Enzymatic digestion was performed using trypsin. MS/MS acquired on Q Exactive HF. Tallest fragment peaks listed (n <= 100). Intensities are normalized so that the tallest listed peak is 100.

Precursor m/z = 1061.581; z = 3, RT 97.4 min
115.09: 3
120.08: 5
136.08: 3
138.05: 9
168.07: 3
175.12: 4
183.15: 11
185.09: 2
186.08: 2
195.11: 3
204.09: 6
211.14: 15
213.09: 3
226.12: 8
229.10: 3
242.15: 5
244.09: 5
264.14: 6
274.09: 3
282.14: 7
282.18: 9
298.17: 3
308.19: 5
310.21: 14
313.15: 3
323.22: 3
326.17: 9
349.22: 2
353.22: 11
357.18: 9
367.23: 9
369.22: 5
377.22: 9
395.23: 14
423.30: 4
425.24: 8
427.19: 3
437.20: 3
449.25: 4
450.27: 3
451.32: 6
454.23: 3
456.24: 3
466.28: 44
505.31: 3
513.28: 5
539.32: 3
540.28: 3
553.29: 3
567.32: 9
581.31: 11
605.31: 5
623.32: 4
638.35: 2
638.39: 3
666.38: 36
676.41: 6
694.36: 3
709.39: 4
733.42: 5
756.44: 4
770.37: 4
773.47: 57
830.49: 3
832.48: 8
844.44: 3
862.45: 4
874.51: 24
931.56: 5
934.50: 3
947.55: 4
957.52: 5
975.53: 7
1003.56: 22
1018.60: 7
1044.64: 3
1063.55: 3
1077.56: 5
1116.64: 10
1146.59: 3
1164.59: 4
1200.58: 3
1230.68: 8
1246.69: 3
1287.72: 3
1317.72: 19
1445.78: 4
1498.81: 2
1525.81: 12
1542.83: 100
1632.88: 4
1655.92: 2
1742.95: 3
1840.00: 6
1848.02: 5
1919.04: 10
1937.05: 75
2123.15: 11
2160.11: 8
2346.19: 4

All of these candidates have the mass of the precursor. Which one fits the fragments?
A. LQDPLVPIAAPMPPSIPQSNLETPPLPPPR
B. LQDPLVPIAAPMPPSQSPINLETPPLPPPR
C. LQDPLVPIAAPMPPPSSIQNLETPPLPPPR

Answer A: LQDPLVPIAAPMPPSIPQSNLETPPLPPPR.

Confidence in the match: 99%
Identified fragments: 175.12 y1 | 183.15 internal PL-CO | 185.09 internal PS | 195.11 internal PP | 211.14 internal PL | 213.09 internal DP | 226.12 internal PQ | 229.10 internal PM | 242.15 b2 | 244.09 internal QD | 264.14 internal PPS-H2O | 282.14 internal PPS | 282.18 internal PIA | 298.17 internal PSI | 308.19 internal PPL | 310.21 internal PLV | 313.15 internal PQS | 326.17 internal DPL | 353.22 internal PIAA | 357.18 b3 | 369.22 y3 | 395.23 internal PPSI | 423.30 internal LVPI | 425.24 internal DPLV | 427.19 internal PQSN | 437.20 b4-NH3 | 449.25 y4-NH3 | 450.27 internal PIAAP | 454.23 b4 | 466.28 y4 | 539.32 a5 | 540.28 internal PQSNL | 567.32 b5 | 581.31 internal PIAAPM | 623.32 internal PMPPSI | 638.39 a6 | 666.38 b6 | 676.41 y6 | 756.44 y7-NH3 | 773.47 y7 | 874.51 y8 | 947.55 b9 | 1003.56 y9 | 1018.60 b10 | 1116.64 y10 | 1230.68 y11 | 1246.69 b12 | 1317.72 y12 | 1445.78 y13 | 1525.81 y14-NH3 | 1542.83 y14 | 1655.92 y15 | 1742.95 y16 | 1840.00 y17 | 1848.02 b18-H2O | 1919.04 y18-H2O | 1937.05 y18